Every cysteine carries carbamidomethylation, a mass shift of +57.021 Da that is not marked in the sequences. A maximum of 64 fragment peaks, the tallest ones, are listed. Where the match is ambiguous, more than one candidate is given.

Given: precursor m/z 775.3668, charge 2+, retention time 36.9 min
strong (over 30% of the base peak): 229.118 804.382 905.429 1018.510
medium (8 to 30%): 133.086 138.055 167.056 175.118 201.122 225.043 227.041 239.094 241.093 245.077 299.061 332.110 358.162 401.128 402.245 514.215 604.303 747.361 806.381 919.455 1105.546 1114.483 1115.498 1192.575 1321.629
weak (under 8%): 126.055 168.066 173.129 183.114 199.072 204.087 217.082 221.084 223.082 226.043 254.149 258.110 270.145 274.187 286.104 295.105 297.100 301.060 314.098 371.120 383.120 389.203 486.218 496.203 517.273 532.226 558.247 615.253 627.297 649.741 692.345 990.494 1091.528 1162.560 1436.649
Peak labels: 175.118 = y1 +R, 274.187 = y2 +V, 402.245 = y3 +Q, 517.273 = y4 +D, 604.303 = y5 +S, 747.361 = y6 +E(+14.02), 804.382 = y7 +G, 905.429 = y8 +T, 1018.510 = y9 +L, 1105.546 = y10 +S, 1192.575 = y11 +S, 1321.629 = y12 +E, 1436.649 = y13 +D, 229.118 = b2 +ID, 358.162 = b3 +E, 532.226 = b5 +SS, 514.215 = b5-H2O, 627.297 = b6-H2O, 201.122 = a2, 199.072 = internal ES-H2O, 217.082 = internal ES, 245.077 = internal DE, 314.098 = internal DES-H2O, 332.110 = internal DES, 389.203 = internal SSLT
Putative peptide: IDESSLTGE(+14.02)SDQVR (90%)
Elemental formula: C62H104N18O28
Calculated mass: 1548.7267 Da
Matched intensity: 67%
Cleavages seen: 13 of 13
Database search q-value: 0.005
Protein: Plasma membrane calcium-transporting ATPase 2 (Atp2b2, Q9R0K7)
Position in protein: 236-249
Species: Mus musculus
Stretches of unproven order: none

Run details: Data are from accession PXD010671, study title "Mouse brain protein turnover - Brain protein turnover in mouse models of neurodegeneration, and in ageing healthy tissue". Source species: Mus musculus. Recorded for this sample: medium: heavy lysine (13C6-lysine) diet. Proteins were digested with trypsin. Instrument: Q Exactive; fragmentation: HCD.